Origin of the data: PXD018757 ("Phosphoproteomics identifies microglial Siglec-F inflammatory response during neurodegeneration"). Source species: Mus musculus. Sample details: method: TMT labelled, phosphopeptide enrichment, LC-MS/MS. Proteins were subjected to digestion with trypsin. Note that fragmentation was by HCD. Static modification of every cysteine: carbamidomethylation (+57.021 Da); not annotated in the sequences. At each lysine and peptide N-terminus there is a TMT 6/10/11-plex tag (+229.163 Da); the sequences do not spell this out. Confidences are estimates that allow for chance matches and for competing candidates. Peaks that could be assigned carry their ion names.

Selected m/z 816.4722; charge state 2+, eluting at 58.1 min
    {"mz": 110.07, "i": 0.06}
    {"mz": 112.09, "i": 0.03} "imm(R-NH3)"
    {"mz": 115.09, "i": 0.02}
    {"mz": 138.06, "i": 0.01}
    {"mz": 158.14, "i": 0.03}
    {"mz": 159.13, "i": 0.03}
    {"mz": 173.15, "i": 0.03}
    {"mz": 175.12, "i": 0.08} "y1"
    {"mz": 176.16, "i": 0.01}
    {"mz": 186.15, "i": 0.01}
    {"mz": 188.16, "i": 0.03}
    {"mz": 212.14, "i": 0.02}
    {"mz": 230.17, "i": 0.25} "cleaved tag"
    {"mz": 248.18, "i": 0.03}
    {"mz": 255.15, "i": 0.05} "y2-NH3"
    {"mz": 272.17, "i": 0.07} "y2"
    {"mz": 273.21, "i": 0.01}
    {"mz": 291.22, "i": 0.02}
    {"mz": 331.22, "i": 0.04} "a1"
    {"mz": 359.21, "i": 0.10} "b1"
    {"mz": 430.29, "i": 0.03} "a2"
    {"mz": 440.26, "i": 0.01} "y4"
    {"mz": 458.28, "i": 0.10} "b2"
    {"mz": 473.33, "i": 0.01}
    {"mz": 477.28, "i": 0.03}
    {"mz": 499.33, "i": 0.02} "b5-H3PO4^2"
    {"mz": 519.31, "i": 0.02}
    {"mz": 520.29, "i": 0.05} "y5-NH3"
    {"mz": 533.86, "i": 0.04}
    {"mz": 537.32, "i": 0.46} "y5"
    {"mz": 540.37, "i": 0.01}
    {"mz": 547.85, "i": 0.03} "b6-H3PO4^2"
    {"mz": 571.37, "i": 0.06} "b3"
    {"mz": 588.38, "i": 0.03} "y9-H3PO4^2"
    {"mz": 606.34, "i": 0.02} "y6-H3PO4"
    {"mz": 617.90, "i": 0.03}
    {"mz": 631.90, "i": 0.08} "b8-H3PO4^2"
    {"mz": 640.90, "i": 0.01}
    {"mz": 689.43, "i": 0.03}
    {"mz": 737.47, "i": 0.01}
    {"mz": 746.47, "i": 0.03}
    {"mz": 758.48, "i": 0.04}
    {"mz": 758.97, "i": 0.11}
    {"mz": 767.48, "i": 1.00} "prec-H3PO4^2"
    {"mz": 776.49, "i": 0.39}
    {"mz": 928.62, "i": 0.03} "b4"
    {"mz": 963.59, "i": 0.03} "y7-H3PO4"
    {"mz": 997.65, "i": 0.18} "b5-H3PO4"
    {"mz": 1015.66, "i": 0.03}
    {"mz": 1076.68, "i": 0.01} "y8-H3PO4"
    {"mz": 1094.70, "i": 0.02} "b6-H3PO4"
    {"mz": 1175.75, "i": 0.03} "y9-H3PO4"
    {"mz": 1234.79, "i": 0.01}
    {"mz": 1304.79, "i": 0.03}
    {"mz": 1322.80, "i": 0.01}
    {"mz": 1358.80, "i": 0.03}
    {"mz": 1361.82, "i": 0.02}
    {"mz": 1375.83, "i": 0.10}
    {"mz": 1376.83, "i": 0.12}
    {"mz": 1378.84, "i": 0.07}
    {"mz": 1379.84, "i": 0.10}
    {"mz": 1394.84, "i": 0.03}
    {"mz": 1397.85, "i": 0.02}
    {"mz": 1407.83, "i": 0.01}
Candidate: EVIKS[+79.9663]PPAPR, secure
Modifications: phosphorylation on S5 | Formula: C65[13C]8H125N16[15N]2O21P | Mass error: +5.2 ppm | Intensity explained: 63% | Bonds covered: 8 of 9 | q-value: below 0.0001 | Observed mass: 1630.930 Da | Residues whose order the peaks leave open: P7-A8